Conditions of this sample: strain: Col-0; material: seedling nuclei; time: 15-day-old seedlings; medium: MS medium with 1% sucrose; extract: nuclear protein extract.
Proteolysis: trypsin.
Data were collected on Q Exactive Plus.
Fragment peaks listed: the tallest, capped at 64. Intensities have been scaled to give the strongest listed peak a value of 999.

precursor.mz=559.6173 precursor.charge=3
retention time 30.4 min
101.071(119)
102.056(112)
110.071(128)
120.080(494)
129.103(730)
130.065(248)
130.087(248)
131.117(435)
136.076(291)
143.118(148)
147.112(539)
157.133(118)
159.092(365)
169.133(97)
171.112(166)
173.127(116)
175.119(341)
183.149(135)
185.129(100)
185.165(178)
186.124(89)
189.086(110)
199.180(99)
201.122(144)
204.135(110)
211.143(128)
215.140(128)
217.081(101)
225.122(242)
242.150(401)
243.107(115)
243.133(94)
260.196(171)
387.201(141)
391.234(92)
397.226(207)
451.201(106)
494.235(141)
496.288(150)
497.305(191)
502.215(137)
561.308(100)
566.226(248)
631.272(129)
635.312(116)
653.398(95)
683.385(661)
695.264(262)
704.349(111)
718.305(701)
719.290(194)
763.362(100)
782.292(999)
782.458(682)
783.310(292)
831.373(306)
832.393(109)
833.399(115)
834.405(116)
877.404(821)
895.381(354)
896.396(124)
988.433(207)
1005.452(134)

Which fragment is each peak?
y6 782.292
b7 782.458
b6 683.385
imm. W 159.092
y7 895.381
y1 175.119
y5 695.264
y4 566.226
b5 497.305
int(PIWV) 496.288
y3-CH4SO 387.201
imm. E 102.056
y3 451.201

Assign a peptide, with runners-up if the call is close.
{"TGKPIWVISEDM(+15.99)ER": "very high, 99%"}

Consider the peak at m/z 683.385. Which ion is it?
At m/z 683.385: b6, corresponding to the first 6 residues (TGKPIW), charge 1+.